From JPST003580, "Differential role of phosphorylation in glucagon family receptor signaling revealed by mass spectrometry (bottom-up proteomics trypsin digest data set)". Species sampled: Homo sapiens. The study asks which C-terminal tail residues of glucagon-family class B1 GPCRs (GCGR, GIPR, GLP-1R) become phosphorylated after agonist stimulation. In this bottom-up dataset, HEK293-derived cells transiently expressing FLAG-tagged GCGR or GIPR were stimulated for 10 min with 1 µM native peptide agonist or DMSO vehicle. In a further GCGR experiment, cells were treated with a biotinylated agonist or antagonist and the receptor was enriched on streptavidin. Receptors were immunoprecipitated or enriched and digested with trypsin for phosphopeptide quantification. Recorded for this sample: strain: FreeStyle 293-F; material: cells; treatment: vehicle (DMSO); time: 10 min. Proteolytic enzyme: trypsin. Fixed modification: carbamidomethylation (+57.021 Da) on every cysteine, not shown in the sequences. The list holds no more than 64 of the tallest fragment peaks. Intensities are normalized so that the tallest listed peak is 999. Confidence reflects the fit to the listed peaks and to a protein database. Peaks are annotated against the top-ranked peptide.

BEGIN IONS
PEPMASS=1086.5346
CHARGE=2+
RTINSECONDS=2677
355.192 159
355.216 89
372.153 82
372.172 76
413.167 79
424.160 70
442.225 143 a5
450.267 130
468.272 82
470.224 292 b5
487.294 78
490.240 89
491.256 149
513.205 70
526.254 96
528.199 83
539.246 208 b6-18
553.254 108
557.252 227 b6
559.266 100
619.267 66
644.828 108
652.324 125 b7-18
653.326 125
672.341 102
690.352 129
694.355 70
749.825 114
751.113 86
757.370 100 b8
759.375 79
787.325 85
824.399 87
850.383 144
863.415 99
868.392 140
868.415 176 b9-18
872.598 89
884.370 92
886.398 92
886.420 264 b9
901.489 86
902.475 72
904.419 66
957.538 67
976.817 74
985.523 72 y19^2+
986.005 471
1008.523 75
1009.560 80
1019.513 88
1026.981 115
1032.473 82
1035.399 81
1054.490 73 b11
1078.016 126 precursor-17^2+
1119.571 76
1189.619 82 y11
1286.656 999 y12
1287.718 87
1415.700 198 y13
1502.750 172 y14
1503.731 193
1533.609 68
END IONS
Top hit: DSPAVSLSEPATQQASLDVEK
Reliability: 0.90
Theoretical neutral mass: 2171.0594 Da | Matched intensity: 39% | Bond coverage: 8 of 20 | Protein's organism: Homo sapiens | Precursor neutral mass: 2171.055 Da